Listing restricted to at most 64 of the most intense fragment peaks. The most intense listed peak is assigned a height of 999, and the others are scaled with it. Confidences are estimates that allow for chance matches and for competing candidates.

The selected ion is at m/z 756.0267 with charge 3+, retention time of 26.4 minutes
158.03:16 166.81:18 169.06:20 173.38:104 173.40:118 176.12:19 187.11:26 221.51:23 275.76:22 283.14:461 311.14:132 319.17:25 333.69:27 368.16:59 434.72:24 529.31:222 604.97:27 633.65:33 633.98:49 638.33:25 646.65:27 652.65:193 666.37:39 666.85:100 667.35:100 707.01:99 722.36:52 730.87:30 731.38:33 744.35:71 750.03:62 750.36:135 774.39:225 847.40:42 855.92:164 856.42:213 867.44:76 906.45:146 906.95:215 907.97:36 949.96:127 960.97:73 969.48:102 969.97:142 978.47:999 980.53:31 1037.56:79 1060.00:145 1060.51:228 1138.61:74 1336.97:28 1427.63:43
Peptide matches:
1. FYGSTYSQGHTGLGGSHPISGR	confident, 99%
Modified residues: none
Chemical formula: C99H144N30O32
Theoretical neutral mass: 2265.0563 Da
Matched intensity: 88%
Source protein: SCP domain-containing protein (FEAC_26540, A0A0D8FR53)
Protein positions: 237-258
Taxon: Ferrimicrobium acidiphilum
Neutral mass: 2265.058 Da
Order taken from the database: G14-S16, P18-I19, S20-R22
Fragment ions:
| m/z | ion |
|---|---|
| 319.17 | y3 +SGR |
| 529.31 | y5 +PI |
| 666.37 | y6 +H |
| 333.69 | y6++ |
| 867.44 | y9 +GGS |
| 980.53 | y10 +L |
| 1037.56 | y11 +G |
| 1138.61 | y12 +T |
| 638.33 | y13++ +H |
| 666.85 | y14++ +G |
| 730.87 | y15++ +Q |
| 774.39 | y16++ +S |
| 855.92 | y17++ +Y |
| 906.45 | y18++ +T |
| 949.96 | y19++ +S |
| 633.65 | y19+++ |
| 978.47 | y20++ +G |
| 652.65 | y20+++ |
| 1060.00 | y21++ +Y |
| 707.01 | y21+++ |
| 311.14 | b2 +FY |
| 368.16 | b3 +G |
| 722.36 | y15-NH3++ |
| 847.40 | y17-NH3++ |
| 969.48 | y20-H2O++ |
| 969.97 | y20-NH3++ |
| 283.14 | a2 |
| 750.03 | p-H2O+++ |
| 750.36 | p-NH3+++ |
| 633.98 | y19+++ iso1 |
| 667.35 | y14++ iso1 |
| 731.38 | y15++ iso1 |
| 856.42 | y17++ iso1 |
| 906.95 | y18++ iso1 |
| 1060.51 | y21++ iso1 |

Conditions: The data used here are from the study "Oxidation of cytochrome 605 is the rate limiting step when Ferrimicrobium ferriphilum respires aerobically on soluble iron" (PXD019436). The sample was prepared from Ferrimicrobium acidiphilum DSM 19497. The sample was digested using trypsin. How were the spectra acquired? On Orbitrap Fusion, using HCD.